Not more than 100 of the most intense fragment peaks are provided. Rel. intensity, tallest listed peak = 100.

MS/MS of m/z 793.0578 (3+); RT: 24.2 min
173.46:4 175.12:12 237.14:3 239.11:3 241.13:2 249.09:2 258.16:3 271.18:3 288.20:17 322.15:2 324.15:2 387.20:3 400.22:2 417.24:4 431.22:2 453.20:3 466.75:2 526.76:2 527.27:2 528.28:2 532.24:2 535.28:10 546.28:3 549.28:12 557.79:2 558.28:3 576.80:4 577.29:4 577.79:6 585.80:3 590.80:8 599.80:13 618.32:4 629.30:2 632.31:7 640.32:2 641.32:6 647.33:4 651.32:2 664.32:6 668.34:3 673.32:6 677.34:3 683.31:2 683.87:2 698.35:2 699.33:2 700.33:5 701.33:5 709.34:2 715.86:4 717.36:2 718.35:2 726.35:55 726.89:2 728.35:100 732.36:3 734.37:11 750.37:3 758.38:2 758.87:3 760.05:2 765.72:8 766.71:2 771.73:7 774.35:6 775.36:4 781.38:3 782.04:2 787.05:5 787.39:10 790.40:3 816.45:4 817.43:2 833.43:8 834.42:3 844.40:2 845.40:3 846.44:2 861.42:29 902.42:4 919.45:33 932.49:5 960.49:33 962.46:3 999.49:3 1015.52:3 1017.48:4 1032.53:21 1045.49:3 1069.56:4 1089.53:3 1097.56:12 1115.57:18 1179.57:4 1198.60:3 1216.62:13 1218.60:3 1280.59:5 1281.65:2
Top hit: LGQYRNEVHTM(ox)LGQSTEEIR
Conf.: confident
Modifications: oxidation on M11; Chemical formula: C99H161N31O35S; Theoretical neutral mass: 2376.1492 Da; Explained intensity: 52%; Bonds covered: 12 of 19; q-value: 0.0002; Protein match: Apolipoprotein E (Apoe, P08226); Protein positions: 125-144; Organism: Mus musculus; Precursor neutral mass: 2376.152 Da; Order taken from the database: L1-E7
Assignments:
- 175.12: y1 +R
- 288.20: y2 +I
- 546.28: y4 +EE
- 647.33: y5 +T
- 734.37: y6 +S
- 919.45: y8 +GQ
- 1032.53: y9 +L
- 1179.57: y10 +M(ox)
- 1280.59: y11 +T
- 709.34: y12++ +H
- 758.87: y13++ +V
- 861.42: b7
- 431.22: b7++
- 960.49: b8 +V
- 1097.56: b9 +H
- 549.28: b9++
- 1198.60: b10 +T
- 599.80: b10++
- 673.32: b11++ +M(ox)
- 758.38: b13++ +LG
- 1045.49: b18++
- 400.22: y3-NH3
- 528.28: y4-H2O
- 845.40: y7-NH3
- 902.42: y8-NH3
- 1015.52: y9-NH3
- 1115.57: y10-CH4SO
- 1216.62: y11-CH4SO
- 700.33: y12-H2O++
- 750.37: y13-NH3++
- 844.40: b7-NH3
- 590.80: b10-H2O++
- 664.32: b11-H2O++
- 271.18: a3
- 833.43: a7
- 932.49: a8
- 1069.56: a9
- 771.73: prec-CH4SO+++
- 787.05: prec-H2O+++
- 787.39: prec-NH3+++
- 237.14: internal VH
- 239.11: internal HT
- 249.09: internal TM(ox)

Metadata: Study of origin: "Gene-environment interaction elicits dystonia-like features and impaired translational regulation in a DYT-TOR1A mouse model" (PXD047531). The specimen is from Mus musculus. Experimental condition: material: cerebral cortex; treatment: naive (no nerve injury); fraction: 5. Protease for the digest: trypsin. Fragment spectra were generated by HCD and measured on Orbitrap Fusion.